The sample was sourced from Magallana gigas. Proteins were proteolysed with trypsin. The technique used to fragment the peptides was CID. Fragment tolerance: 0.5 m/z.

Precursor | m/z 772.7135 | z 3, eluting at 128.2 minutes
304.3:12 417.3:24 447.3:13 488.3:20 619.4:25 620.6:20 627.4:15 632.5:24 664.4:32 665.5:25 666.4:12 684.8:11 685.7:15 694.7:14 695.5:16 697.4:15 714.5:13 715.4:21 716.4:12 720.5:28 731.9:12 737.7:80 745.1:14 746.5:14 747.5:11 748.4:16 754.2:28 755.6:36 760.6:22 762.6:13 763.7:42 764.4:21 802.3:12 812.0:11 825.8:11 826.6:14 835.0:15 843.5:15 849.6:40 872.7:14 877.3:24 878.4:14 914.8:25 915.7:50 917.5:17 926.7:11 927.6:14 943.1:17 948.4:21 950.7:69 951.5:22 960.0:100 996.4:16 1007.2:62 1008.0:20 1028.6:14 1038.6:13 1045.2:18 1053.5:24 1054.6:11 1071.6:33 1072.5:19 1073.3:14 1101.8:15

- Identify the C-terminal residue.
  R, arginine.

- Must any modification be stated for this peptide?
  Yes, modified as follows: carbamidomethylation on C4.

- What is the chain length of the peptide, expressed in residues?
  Number of residues: 19.

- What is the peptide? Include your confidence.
  KLNC(cam)VVEPIWEAEEMALER
Estimated confidence: 99%

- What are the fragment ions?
  y2 (304.3), y3 (417.3), y4 (488.3), y5 (619.4), b10^2 (620.6), y10^2 (632.5), b11^2 (684.8), b12^2 (720.5), y12^2 (737.7), y6 (748.4), b7 (843.5), b14^2 (849.6), y7 (877.3), y7 13C (878.4), b15^2 (914.8), y8 (948.4), b16^2 (950.7), b17^2 (1007.2), b9 (1053.5), b9 13C (1054.6), b18^2 (1071.6)